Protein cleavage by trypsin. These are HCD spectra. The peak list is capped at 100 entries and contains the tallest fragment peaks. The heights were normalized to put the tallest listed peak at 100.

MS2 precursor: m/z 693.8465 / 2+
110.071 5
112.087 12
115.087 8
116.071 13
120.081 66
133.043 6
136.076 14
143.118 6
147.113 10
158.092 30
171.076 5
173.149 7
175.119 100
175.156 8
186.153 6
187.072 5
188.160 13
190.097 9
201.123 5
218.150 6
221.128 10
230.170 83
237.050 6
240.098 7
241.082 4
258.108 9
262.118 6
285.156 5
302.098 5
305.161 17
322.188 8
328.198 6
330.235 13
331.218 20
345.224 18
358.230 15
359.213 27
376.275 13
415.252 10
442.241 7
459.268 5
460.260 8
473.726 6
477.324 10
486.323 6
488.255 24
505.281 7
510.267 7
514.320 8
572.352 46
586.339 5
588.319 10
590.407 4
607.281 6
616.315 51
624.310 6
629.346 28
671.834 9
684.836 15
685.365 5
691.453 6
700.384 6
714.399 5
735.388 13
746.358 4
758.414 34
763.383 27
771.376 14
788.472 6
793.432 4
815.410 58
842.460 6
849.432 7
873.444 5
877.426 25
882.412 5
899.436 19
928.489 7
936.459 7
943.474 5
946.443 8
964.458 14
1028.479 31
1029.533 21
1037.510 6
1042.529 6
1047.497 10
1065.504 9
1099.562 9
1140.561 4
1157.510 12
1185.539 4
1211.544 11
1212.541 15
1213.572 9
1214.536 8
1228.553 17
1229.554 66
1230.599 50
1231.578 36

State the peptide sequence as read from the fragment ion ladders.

Precursor m/z 693.8465, charge 2+, neutral mass 1385.678 Da.

y-ion ladder, read starting at the C-terminus, from H2O plus a proton (19.018):
y1 175.119: +156.101 = R
y2 322.188: +147.069 = F
y4 510.267: +188.079 = possibly G + M, or S + T (order not shown)
y5 624.310: +114.043 = N
y6 771.376: +147.066 = F
y7 899.436: +128.060 = Q
y8 1028.479: +129.043 = E
How far from the last y ion to MH+? 358.21 = E with the terminal +229.16

The b ladder begins at 1.007 (a proton) and is read from the N-terminus:
b1 359.213: +358.206 = E with the terminal +229.16
b2 488.255: +129.042 = E
b3 616.315: +128.060 = Q
b4 763.383: +147.068 = F
b5 877.426: +114.043 = N
b6 964.458: +87.032 = S
b7 1065.504: +101.046 = T
Remaining mass between the last b ion and MH+ - H2O: 303.17 = possibly F + R (order not shown)

The peptide matched here is (+229.16)-EEQFNSTFR; its mass is calculated as 1385.678 Da.

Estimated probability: 99%
Peak labels: 112.09 immonium R-NH3, 120.08 immonium F, 158.09 y1-NH3, 175.12 y1, 230.17 intact tag, 305.16 y2-NH3, 322.19 y2, 331.22 a1, 359.21 b1, 460.26 a2, 488.26 b2, 510.27 y4, 588.32 a3, 607.28 y5-NH3, 616.32 b3, 624.31 y5, 684.84 prec-H2O++, 735.39 a4, 746.36 b4-NH3, 763.38 b4, 771.38 y6, 849.43 a5, 877.43 b5, 882.41 y7-NH3, 899.44 y7, 936.46 a6, 946.44 b6-H2O, 964.46 b6, 1028.48 y8, 1037.51 a7, 1047.50 b7-H2O, 1065.50 b7